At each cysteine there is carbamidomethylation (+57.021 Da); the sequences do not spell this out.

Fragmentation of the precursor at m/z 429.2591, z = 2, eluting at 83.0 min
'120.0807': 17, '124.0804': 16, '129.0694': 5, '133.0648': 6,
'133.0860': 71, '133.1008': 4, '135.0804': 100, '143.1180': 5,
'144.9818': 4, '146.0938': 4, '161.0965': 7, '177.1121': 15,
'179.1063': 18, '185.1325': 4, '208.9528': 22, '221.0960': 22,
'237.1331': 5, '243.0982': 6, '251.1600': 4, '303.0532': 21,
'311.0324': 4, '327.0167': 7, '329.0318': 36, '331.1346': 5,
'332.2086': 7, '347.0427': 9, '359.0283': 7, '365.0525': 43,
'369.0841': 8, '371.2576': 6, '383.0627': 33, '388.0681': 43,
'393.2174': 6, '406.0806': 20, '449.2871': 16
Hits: unidentified
Observed mass: 856.504 Da

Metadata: Digestion: trypsin. The mass spectrometer used was Q Exactive, with HCD as the fragmentation method.